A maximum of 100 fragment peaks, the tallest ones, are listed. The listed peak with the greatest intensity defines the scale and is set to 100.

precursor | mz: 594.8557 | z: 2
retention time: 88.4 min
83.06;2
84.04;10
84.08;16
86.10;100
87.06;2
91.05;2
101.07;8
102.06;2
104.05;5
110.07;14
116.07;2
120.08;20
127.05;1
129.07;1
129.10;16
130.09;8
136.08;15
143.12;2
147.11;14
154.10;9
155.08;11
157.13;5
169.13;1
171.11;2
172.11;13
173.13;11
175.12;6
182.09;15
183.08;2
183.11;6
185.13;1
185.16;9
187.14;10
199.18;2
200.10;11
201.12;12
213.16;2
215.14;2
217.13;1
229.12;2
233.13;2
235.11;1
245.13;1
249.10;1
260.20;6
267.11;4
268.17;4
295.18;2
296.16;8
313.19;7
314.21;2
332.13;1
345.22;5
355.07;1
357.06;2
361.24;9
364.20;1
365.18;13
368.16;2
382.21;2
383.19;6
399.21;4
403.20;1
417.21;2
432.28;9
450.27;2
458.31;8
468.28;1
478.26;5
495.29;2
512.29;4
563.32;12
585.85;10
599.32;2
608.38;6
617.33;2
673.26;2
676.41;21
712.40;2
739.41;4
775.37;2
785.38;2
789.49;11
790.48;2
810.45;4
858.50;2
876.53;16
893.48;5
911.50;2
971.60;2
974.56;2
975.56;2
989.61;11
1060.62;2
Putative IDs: {"QALSLLMATIK": "almost certain"}
Error: +1.7 ppm
Explained peaks: 84.04 (Imm-Q-NH3); 84.08 (Imm-K-NH3); 86.10 (Imm-L/I); 101.07 (a1); 104.05 (Imm-M); 129.10 (y1-H2O); 130.09 (y1-NH3); 147.11 (y1); 157.13 (int AL-CO); 172.11 (a2); 173.13 (int LS-CO); 182.09 (b2-H2O); 183.08 (b2-NH3); 183.11 (int LS-H2O); 185.13 (int AL); 187.14 (int TI-CO); 200.10 (b2); 201.12 (int LS); 215.14 (int TI); 217.13 (int LM-CO); 245.13 (int LM); 260.20 (y2); 295.18 (b3-H2O); 296.16 (b3-NH3); 313.19 (b3); 314.21 (int LSL); 361.24 (y3); 382.21 (b4-H2O); 383.19 (b4-NH3); 417.21 (int LMAT); 432.28 (y4); 495.29 (b5-H2O); 563.32 (y5); 585.85 (precursor-H2O++); 608.38 (b6-H2O); 676.41 (y6); 739.41 (b7-H2O); 789.49 (y7); 810.45 (b8-H2O); 858.50 (y8-H2O); 876.53 (y8); 911.50 (b9-H2O); 971.60 (y9-H2O); 989.61 (y9)

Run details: Sample organism: Streptococcus mutans serotype C. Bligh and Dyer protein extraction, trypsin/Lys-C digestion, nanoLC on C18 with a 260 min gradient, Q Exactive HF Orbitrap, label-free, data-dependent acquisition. The sample: material: cytoplasmic membrane; medium: Terleckyj defined medium; genotype: srtA deletion. Proteolytic enzyme: trypsin. What were the spectra measured on? Q Exactive HF.